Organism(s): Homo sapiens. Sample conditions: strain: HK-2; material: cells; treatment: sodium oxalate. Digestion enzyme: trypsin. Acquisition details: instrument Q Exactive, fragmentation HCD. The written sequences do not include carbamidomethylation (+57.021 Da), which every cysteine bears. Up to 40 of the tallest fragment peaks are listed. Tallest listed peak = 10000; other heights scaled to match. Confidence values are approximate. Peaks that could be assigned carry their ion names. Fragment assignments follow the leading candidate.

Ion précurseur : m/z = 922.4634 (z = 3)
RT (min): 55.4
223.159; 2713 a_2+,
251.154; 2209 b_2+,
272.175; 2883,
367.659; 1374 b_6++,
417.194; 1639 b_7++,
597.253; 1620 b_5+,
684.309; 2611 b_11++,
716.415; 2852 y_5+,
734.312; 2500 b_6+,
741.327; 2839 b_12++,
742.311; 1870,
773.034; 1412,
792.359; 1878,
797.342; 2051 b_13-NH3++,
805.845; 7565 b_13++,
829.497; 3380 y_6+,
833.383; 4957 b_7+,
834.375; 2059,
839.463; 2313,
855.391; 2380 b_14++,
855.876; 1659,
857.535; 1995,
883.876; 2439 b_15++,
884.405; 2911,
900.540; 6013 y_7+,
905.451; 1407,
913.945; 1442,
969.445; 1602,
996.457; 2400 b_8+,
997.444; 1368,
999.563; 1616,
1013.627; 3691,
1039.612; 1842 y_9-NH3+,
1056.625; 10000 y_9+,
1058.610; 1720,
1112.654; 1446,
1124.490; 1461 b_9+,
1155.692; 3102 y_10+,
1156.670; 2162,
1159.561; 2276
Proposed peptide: HIDCAHVYQNENEVGVAIQEK(carb)LR
Reliability: 90%
PTMs: carbamylation on K21 | Calculated mass: 2764.3351 Da | Error: +12.0 ppm | Source protein: Aldo-keto reductase family 1 member B1 (AKR1B1, P15121) | Protein positions: 42-64 | Protein's organism: Homo sapiens | Order not fixed by the main ion series: H1-I2, D3-A5, N10-E11, Q19-R23